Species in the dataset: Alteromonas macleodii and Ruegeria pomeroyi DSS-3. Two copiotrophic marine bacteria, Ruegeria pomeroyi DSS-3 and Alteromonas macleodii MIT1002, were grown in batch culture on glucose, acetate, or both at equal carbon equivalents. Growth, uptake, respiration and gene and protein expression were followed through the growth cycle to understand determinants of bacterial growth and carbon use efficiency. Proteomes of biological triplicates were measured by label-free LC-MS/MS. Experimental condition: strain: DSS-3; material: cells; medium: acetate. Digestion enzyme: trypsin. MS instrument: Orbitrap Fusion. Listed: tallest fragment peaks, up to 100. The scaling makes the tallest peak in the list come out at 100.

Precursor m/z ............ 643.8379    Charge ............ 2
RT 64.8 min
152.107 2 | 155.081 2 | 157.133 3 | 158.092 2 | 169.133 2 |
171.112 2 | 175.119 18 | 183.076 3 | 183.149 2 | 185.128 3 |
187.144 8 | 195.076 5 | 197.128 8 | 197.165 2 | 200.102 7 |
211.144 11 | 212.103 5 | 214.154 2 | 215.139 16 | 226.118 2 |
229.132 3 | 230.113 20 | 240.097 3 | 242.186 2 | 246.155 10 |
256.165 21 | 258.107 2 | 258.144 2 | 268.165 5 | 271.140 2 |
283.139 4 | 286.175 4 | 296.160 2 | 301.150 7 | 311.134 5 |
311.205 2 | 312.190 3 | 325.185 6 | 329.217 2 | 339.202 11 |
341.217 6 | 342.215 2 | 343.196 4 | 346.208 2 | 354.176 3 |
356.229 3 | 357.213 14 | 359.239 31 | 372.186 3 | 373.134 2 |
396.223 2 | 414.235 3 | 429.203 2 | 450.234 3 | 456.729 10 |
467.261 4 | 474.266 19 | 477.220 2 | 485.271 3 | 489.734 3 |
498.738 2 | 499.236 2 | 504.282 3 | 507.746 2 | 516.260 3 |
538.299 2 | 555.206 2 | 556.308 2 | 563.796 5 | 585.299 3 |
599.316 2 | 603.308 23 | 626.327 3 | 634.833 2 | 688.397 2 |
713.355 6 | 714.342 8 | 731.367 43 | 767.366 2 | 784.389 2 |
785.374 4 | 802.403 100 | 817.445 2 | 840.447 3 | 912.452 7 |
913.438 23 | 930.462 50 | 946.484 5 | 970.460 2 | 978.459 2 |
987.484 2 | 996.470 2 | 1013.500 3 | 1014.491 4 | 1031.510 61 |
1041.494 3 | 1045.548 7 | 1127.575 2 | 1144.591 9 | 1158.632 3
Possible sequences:
* AALTQAQEDLAR, 0.99
Modifications: none; Precursor mass error: -1.1 ppm; Share of listed intensity explained: 83%; Bonds covered: 10 of 11; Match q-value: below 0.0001; Protein match: Multidrug resistance efflux pump, putative (SPO0645, Q5LVQ5); Residues: 147-158; Species: Ruegeria pomeroyi
Matched peaks: 802.403 -> y7; 1031.510 -> y9; 930.462 -> y8; 731.367 -> y6; 359.239 -> y3; 913.438 -> y8-NH3; 603.308 -> y5; 256.165 -> b3; 230.113 -> internal TQ; 474.266 -> y4; 175.119 -> y1; 215.139 -> internal LT; 357.213 -> b4; 339.202 -> b4-H2O; 246.155 -> y2; 456.729 -> y8-H2O^2; 1144.591 -> y10; 714.342 -> y6-NH3; 197.128 -> internal LT-H2O; 187.144 -> internal LT-CO; 912.452 -> y8-H2O; 200.102 -> internal QA; 301.150 -> internal TQA; 325.185 -> internal LTQ-H2O; 713.355 -> y6-H2O; 212.103 -> internal TQ-H2O; 268.165 -> internal ALT-H2O; 563.796 -> y10-H2O^2; 286.175 -> internal ALT; 1014.491 -> y9-NH3; 467.261 -> b5-H2O; 283.139 -> internal TQA-H2O; 785.374 -> y7-NH3; 343.196 -> internal LTQ; 1013.500 -> y9-H2O; 185.128 -> internal AL; 157.133 -> internal AL-CO; 414.235 -> internal ALTQ; 485.271 -> b5; 585.299 -> y5-H2O; 240.097 -> internal QE-H2O; 516.260 -> y9^2; 229.132 -> y2-NH3; 158.092 -> y1-NH3; 556.308 -> b6; 538.299 -> b6-H2O; 507.746 -> y9-NH3^2; 634.833 -> precursor-H2O^2; 599.316 -> y11-H2O^2; 373.134 -> internal QED; 1127.575 -> y10-NH3; 258.107 -> internal QE; 784.389 -> y7-H2O; 329.217 -> a4; 342.215 -> y3-NH3
Another precursor seems to contribute: KLVEEALSAAQK (2+), giving 242.186 -> b2; 346.208 -> y3; 688.397 -> y7; 817.445 -> y8; 946.484 -> y9; 1045.548 -> y10; 1158.632 -> y11